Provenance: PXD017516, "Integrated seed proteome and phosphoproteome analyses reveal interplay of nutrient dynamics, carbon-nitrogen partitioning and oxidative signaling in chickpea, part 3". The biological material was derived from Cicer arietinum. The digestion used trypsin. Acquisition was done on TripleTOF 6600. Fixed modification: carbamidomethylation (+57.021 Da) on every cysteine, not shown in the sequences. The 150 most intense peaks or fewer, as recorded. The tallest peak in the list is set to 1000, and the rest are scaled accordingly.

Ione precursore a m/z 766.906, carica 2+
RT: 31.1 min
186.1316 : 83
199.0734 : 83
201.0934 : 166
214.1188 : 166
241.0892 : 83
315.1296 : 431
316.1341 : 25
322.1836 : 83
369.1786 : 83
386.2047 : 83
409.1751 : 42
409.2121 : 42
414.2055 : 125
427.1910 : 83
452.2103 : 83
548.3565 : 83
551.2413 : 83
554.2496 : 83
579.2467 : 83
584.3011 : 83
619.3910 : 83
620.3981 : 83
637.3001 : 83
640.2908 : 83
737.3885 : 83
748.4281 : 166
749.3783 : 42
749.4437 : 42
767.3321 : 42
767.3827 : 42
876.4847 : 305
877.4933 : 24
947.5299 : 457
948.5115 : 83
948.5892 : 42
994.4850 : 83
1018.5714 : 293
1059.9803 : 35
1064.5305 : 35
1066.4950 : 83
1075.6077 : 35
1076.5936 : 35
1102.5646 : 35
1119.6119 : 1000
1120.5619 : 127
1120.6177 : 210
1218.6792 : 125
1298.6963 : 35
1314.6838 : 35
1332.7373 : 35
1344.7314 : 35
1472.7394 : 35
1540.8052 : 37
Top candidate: AENVTAAQEALLFR (secure)
Formula: C67H109N19O22
Calculated mass: 1531.7995 Da
Share of listed intensity explained: 63%
Bond coverage: 10 of 13
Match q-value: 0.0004
Protein: Fructose-bisphosphate aldolase (LOC101496901, A0A1S2YNM8)
Position in protein: 354-367
Protein's organism: Cicer arietinum
Fragment ions: 214.1188 int. NV; 315.1296 b3; 316.1341 b3 M+1; 322.1836 y2; 386.2047 a4; 414.2055 b4; 548.3565 y4; 619.3910 y5; 640.2908 b7-NH3; 748.4281 y6; 876.4847 y7; 877.4933 y7 M+1; 947.5299 y8; 1018.5714 y9; 1119.6119 y10; 1120.6177 y10 M+1; 1218.6792 y11; 1332.7373 y12